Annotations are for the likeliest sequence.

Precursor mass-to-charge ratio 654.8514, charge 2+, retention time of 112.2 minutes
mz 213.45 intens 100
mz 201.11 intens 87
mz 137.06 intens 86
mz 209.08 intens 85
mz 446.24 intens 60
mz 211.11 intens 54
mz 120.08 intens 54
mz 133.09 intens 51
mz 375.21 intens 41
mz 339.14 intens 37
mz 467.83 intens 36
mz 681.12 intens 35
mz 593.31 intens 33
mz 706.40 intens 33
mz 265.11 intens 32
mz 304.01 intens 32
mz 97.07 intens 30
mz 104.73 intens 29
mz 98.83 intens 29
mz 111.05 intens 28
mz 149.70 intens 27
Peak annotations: 446.24: y6, 593.31: y7, 706.40: y8, 211.11: b2-H2O, 120.08: Imm-F
Best candidate: (+42.01)-SVFGK(+42.01)LFGAGGGK, probability 0.90
Mods: acetylation on the N-terminus and acetylation on K5; Elemental formula: C61H93N15O17; Calculated monoisotopic mass: 1307.6874 Da; Explained intensity: 23%; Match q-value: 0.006; Protein's organism: Mus musculus; Precursor neutral mass: 1307.688 Da

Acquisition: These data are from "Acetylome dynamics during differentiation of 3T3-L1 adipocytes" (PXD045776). The sample analysed here came from Mus musculus. The sample: strain: 3T3-L1; material: differentiating adipocyte cells; extract: acetyl-lysine peptide immunoaffinity enrichment. Proteolysis was carried out with trypsin. Measurements were performed with Q Exactive HF as the instrument.